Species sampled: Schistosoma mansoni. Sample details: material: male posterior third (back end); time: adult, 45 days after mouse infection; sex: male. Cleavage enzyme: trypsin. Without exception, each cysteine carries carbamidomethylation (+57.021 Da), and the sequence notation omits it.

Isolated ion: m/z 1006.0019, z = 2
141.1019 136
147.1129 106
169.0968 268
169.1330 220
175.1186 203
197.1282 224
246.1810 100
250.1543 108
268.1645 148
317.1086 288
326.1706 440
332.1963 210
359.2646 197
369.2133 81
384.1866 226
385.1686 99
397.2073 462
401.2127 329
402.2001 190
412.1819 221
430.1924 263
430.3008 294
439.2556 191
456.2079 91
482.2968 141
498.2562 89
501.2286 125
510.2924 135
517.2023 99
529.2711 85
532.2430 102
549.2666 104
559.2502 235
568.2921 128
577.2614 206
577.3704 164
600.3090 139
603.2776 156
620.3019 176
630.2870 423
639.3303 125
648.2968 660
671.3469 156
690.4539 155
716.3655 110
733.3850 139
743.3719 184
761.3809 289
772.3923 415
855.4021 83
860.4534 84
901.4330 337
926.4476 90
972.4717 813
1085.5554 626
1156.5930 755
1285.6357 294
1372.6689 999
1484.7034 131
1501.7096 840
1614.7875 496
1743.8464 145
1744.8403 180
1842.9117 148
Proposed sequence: APVELESEALAETAAQPER
Reliability: 0.99
Close rivals: none
PTMs: none
Molecular formula: C85H139N23O33
Monoisotopic mass: 2009.9906 Da
Precursor error: -0.7 ppm
Bond coverage: 16 of 18
Termini: one end was not made by the enzyme
What each peak is:
y1 175.12
y3 401.21
y4 529.27
y5 600.31
y6 671.35
y7 772.39
y8 901.43
y9 972.47
y10 1085.56
y11 1156.59
y12 1285.64
y13 1372.67
y14 1501.71
y15 1614.79
y16 1743.85
y17 1842.91
b2 169.10
b3 268.16
b4 397.21
b5 510.29
b6 639.33
b8 855.40
b9 926.45
y3-NH3 384.19
b3-H2O 250.15
a2 141.10
a4 369.21
a5 482.30
internal PV-CO 169.13
internal PV 197.13
internal PVE 326.17
internal PVEL 439.26
internal PVELE 568.29
y16 isotope 1744.84